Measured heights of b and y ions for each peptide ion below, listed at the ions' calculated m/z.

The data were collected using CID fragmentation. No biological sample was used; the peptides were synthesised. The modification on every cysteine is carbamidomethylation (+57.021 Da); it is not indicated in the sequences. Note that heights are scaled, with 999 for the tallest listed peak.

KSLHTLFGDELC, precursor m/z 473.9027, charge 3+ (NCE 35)
x=179.048 y=270 y1
x=292.133 y=30 y2
x=414.242 y=10 b7 2+
x=500.267 y=50 b9 2+
x=564.788 y=190 b10 2+
x=621.330 y=999 b11 2+
x=1128.568 y=10 b10

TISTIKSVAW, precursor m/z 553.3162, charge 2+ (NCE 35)
x=205.097 y=220 y1
x=215.139 y=250 b2
x=276.134 y=120 y2
x=302.171 y=30 b3
x=375.203 y=10 y3
x=403.219 y=20 b4
x=415.753 y=40 b8 2+
x=446.250 y=20 y8 2+
x=451.271 y=40 b9 2+
x=462.235 y=50 y4
x=502.792 y=20 y9 2+
x=516.303 y=100 b5
x=590.330 y=170 y5
x=644.398 y=30 b6
x=703.414 y=100 y6
x=731.430 y=20 b7
x=804.461 y=90 y7
x=830.498 y=150 b8
x=891.493 y=999 y8
x=901.535 y=440 b9

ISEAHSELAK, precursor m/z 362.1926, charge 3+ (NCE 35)
x=201.123 y=30 b2
x=342.687 y=10 y6 2+
x=378.206 y=40 y7 2+
x=434.214 y=110 b8 2+
x=442.727 y=110 y8 2+
x=486.243 y=999 y9 2+
x=547.309 y=10 y5

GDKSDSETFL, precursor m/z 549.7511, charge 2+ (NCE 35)
x=173.056 y=28 b2
x=279.170 y=430 y2
x=301.151 y=83 b3
x=360.146 y=69 b7 2+
x=380.218 y=194 y3
x=388.183 y=42 b4
x=410.670 y=111 b8 2+
x=463.727 y=83 y8 2+
x=484.204 y=999 b9 2+
x=503.210 y=264 b5
x=509.261 y=166 y4
x=521.240 y=305 y9 2+
x=590.242 y=166 b6
x=596.293 y=180 y5
x=711.320 y=125 y6
x=719.284 y=472 b7
x=798.352 y=111 y7
x=820.332 y=777 b8
x=926.447 y=55 y8
x=967.400 y=930 b9

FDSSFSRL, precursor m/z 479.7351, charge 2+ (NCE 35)
x=263.103 y=639 b2
x=288.203 y=50 y2
x=348.687 y=40 y6 2+
x=350.135 y=140 b3
x=375.235 y=280 y3
x=406.201 y=30 y7 2+
x=414.188 y=130 b7 2+
x=437.167 y=50 b4
x=522.303 y=450 y4
x=584.235 y=70 b5
x=609.336 y=240 y5
x=671.267 y=10 b6
x=696.367 y=999 y6
x=811.394 y=90 y7
x=827.368 y=80 b7

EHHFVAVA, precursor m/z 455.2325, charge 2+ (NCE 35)
x=189.123 y=40 y2
x=260.160 y=10 y3
x=361.174 y=50 b6 2+
x=390.711 y=60 y7 2+
x=410.709 y=999 b7 2+
x=650.305 y=40 b5
x=721.342 y=80 b6
x=820.410 y=10 b7

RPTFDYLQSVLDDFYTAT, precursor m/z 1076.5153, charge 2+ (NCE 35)
x=455.214 y=57 y4
x=554.775 y=34 b9 2+
x=602.282 y=68 y5
x=604.309 y=34 b10 2+
x=617.304 y=125 b5
x=717.309 y=45 y6
x=718.364 y=91 b12 2+
x=780.367 y=125 b6
x=832.336 y=238 y7
x=849.412 y=79 b14 2+
x=893.452 y=318 b7
x=930.944 y=488 b15 2+
x=945.420 y=579 y8
x=981.468 y=522 b16 2+
x=1016.986 y=647 b17 2+
x=1021.510 y=420 b8
x=1044.488 y=386 y9
x=1108.542 y=148 b9
x=1131.520 y=91 y10
x=1207.611 y=885 b10
x=1259.579 y=136 y11
x=1320.695 y=999 b11
x=1372.663 y=57 y12
x=1435.722 y=261 b12
x=1550.749 y=250 b13
x=1650.753 y=23 y14
x=1697.817 y=136 b14
x=1860.880 y=114 b15

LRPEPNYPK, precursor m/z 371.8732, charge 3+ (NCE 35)
x=135.600 y=93 b2 2+
x=147.113 y=93 y1
x=184.126 y=10 b3 2+
x=204.118 y=62 y3 2+
x=244.166 y=371 y2
x=248.648 y=474 b4 2+
x=270.192 y=886 b2
x=297.174 y=227 b5 2+
x=309.666 y=999 y5 2+
x=354.195 y=618 b6 2+
x=407.229 y=731 y3
x=422.714 y=989 y7 2+
x=435.727 y=237 b7 2+
x=484.253 y=72 b8 2+
x=496.288 y=700 b4
x=500.764 y=165 y8 2+
x=521.272 y=319 y4
x=593.341 y=21 b5
x=618.325 y=443 y5
x=707.383 y=51 b6

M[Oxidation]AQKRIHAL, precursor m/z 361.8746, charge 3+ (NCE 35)
x=132.102 y=30 y1
x=203.139 y=60 y2
x=316.171 y=50 b5 2+
x=340.198 y=999 y3
x=347.138 y=130 b3
x=433.272 y=20 y7 2+
x=441.242 y=150 b7 2+
x=468.791 y=60 y8 2+
x=476.761 y=230 b8 2+

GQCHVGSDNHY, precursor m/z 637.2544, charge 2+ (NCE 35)
x=186.087 y=20 b2
x=319.140 y=100 y2
x=320.137 y=20 b6 2+
x=346.118 y=100 b3
x=346.635 y=20 y6 2+
x=433.183 y=290 y3
x=464.699 y=50 y8 2+
x=478.188 y=10 b9 2+
x=483.177 y=200 b4
x=544.714 y=410 y9 2+
x=546.717 y=999 b10 2+
x=548.210 y=70 y4
x=582.245 y=739 b5
x=608.744 y=20 y10 2+
x=692.263 y=849 y6
x=726.299 y=70 b7
x=791.332 y=300 y7
x=841.326 y=380 b8
x=928.391 y=230 y8
x=955.369 y=150 b9
x=1088.421 y=130 y9

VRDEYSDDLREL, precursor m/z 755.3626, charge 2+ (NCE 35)
x=256.177 y=10 b2
x=371.204 y=60 b3
x=417.246 y=100 y3
x=500.246 y=50 b4
x=530.330 y=899 y4
x=570.264 y=10 y9 2+
x=625.294 y=130 b10 2+
x=627.778 y=30 y10 2+
x=645.357 y=250 y5
x=663.310 y=30 b5
x=689.815 y=90 b11 2+
x=705.828 y=30 y11 2+
x=847.416 y=40 y7
x=865.369 y=330 b7
x=980.396 y=999 b8
x=1010.479 y=100 y8
x=1093.480 y=30 b9
x=1139.521 y=50 y9
x=1254.548 y=70 y10